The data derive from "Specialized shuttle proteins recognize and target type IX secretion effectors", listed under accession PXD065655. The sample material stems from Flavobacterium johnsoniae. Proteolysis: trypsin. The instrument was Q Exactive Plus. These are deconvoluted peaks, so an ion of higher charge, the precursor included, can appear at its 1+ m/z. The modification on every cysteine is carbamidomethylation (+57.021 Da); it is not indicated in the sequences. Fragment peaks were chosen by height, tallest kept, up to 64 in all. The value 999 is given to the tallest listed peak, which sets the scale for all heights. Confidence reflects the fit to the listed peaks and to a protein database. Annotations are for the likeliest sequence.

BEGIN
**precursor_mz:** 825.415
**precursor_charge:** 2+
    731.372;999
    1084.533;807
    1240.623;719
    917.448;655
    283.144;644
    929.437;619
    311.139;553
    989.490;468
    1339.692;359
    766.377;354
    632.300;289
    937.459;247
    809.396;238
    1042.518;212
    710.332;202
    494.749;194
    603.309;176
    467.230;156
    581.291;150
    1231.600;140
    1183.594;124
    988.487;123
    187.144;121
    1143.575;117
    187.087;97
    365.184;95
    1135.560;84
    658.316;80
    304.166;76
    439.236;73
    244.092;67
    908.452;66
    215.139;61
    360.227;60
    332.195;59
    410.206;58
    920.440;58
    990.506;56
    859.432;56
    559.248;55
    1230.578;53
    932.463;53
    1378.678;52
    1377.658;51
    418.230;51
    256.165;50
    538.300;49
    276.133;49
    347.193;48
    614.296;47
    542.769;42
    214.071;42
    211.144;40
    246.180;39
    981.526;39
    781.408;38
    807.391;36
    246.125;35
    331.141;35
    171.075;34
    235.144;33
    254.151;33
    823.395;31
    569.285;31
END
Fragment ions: 347.193 is y3 | 418.230 is y4 | 581.291 is y5 | 710.332 is y6 | 809.396 is y7 | 937.459 is y8 | 1084.533 is y9 | 542.769 is y9^2+ | 1183.594 is y10 | 1240.623 is y11 | 1339.692 is y12 | 311.139 is b2 | 410.206 is b3 | 467.230 is b4 | 920.440 is y8-17 | 283.144 is a2 | 439.236 is a4 | 256.165 is int(VGV) | 276.133 is int(FQ) | 304.166 is int(GVF)
Candidates, best first:
1. FYVGVFQVEYAAEK 99%
Explained intensity: 44% | From protein: Peptidase E (SAMN05444388_101131, A0A1M5FW51) | Location: 25-38 | Order taken from the database: F1-Y2, A12-K14